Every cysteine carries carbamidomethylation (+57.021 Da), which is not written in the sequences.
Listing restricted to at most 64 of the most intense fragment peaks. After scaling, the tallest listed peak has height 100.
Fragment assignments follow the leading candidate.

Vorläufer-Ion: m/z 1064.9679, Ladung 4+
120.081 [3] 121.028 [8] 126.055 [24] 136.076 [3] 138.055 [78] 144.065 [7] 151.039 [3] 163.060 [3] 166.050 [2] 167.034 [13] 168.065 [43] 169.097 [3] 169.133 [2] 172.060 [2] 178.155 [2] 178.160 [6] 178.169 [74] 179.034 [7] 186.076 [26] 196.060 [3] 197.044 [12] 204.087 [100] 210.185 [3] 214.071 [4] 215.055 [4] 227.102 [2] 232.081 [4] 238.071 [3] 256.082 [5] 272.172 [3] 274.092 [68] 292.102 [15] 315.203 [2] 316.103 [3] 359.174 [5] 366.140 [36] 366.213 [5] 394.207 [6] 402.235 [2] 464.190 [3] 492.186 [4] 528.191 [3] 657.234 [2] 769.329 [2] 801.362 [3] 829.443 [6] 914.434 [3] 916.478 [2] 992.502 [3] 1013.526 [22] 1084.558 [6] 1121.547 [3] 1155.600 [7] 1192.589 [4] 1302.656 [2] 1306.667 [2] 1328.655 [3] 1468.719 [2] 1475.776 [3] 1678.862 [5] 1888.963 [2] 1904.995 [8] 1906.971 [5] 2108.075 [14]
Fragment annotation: 1475.776 = y12, 359.174 = b3, 916.478 = b8, 1302.656 = b11, 1084.558 = y9-H2O, 138.055 = ox HexNAc fragment, 144.065 = ox HexNAc fragment, 168.065 = ox HexNAc-2H2O, 186.076 = ox HexNAc-H2O, 204.087 = ox HexNAc, 274.092 = ox NeuAc-H2O, 292.102 = ox NeuAc, 366.140 = ox HexHexNAc, 528.191 = ox Hex2HexNAc, 657.234 = ox HexHexNAcNeuAc, 1904.995 = Y0, 2108.075 = Y1, 169.097 = int AP, 136.076 = immonium Y
Best candidate: LMNAPLYLAEWQNITK carrying about 2352 Da of N-glycan of unsettled composition
Match confidence: 90%

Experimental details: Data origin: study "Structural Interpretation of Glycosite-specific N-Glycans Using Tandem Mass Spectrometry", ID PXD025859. The sample: organism: Mus musculus; material: brain; treatment: untreated; extract: C18 desalting, MAX then HILIC glycopeptide enrichment. Proteins were cut into peptides with trypsin. These are HCD spectra acquired on Orbitrap Fusion Lumos.